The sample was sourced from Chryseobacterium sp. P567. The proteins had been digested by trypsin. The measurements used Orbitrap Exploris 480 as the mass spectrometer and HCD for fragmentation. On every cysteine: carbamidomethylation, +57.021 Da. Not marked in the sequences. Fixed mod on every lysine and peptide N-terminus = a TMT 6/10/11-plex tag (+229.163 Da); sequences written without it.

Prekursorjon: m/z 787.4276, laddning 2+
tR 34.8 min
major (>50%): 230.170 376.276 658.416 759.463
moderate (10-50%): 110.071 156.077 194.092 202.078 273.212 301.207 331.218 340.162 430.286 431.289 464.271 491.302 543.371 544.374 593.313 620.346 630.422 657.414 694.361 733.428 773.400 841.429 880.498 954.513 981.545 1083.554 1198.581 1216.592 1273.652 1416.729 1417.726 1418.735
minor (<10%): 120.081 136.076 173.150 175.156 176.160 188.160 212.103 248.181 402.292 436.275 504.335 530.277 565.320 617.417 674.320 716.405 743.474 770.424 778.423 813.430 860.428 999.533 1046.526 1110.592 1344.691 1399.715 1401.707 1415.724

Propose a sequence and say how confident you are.
1. AYETFLEDK: 99%

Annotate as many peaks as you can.
  376.276 y1
  491.302 y2
  620.346 y3
  733.428 y4
  880.498 y5
  981.545 y6
  1110.592 y7
  1273.652 y8
  301.207 b1
  464.271 b2
  593.313 b3
  694.361 b4
  841.429 b5
  954.513 b6
  1083.554 b7
  1198.581 b8
  716.405 y4-NH3
  273.212 a1
  436.275 a2
  565.320 a3
  813.430 a5
  778.423 prec-H2O²⁺
  120.081 imm. F
  136.076 imm. Y
  230.170 whole tag

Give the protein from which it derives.
Phytanoyl-CoA dioxygenase (EU348_21645, A0A411DTK6, Chryseobacterium indologenes), residues 236 to 244.

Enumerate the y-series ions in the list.
y1, y2, y3, y4, y5, y6, y7 and y8.

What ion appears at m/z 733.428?
The ion at m/z 733.428 is y4, corresponding to the last 4 residues (LEDK), charge 1+.